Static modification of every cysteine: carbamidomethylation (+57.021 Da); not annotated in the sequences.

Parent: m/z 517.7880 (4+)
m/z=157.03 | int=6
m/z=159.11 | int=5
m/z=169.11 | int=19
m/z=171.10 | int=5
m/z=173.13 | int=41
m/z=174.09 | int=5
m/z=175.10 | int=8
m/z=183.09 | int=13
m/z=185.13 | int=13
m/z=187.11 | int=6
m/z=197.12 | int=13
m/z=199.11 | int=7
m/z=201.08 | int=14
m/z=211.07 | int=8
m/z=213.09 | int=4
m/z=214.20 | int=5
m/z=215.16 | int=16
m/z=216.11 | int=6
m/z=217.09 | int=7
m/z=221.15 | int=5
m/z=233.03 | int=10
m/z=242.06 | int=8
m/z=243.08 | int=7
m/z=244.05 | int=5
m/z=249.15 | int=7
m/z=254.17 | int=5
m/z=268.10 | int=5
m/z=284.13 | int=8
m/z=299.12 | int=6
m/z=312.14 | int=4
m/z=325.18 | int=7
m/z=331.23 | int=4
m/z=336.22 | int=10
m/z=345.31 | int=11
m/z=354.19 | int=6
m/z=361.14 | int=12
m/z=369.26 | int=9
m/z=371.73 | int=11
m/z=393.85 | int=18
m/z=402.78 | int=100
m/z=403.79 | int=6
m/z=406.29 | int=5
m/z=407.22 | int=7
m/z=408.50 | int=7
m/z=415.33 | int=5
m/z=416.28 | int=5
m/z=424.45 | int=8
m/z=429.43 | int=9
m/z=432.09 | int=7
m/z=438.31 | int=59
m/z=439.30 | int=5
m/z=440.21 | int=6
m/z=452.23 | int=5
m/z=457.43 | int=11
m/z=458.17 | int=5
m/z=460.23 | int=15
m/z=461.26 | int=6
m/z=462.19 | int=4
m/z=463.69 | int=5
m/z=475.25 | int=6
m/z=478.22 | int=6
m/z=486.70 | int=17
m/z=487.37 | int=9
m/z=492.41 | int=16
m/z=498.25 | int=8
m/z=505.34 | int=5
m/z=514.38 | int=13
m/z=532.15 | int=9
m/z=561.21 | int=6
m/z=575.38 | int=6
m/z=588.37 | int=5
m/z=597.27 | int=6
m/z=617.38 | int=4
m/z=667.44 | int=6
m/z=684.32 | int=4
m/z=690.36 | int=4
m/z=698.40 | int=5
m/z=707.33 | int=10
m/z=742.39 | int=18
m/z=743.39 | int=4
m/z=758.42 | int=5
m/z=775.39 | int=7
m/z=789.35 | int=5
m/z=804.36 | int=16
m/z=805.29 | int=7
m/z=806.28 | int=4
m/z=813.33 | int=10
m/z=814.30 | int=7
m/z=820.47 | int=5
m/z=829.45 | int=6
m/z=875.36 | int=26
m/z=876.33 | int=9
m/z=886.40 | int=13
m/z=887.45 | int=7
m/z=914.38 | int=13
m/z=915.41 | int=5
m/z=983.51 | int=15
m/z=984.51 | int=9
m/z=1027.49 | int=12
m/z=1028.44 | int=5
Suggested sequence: R[Label:13C(6)15N(4)]GHVTQDAPIPGSPLYTIK[Label:13C(6)15N(2)], very strong, 99%
Mods: a heavy SILAC label on R1 and a heavy SILAC label on K19
Bonds covered: 14 of 18
Source protein: 116 kDa U5 small nuclear ribonucleoprotein component (EFTUD2, Q15029)
Residues: 854-872
Taxon: Homo sapiens
Precursor neutral mass: 2067.123 Da
Ions assigned: 402.78 [b7 2+], 438.31 [b8 2+], 875.36 [b8], 742.39 [y6], 486.70 [b9 2+], 492.41 [y9 2+], 804.36 [b7], 983.51 [y9], 460.23 [b4], 185.13 [y3 2+], 886.40 [y8], 361.14 [b3], 345.31 [b6 2+], 371.73 [y6 2+], 532.15 [y4], 876.33 [b8 M+1], 369.26 [y3], 984.51 [y9 M+1], 805.29 [b7 M+1], 887.45 [y8 M+1], 561.21 [b5], 461.26 [b4 M+1], 829.45 [y7], 597.27 [y11 2+], 268.10 [y2], 743.39 [y6 M+1], 690.36 [y13 2+]

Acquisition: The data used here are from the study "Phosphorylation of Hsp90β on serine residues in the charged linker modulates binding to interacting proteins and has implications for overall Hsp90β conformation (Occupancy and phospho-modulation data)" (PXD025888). Biological source: Homo sapiens. The instrument in this experiment was Orbitrap Fusion. MS2 resolution: low (0.5 m/z tolerance).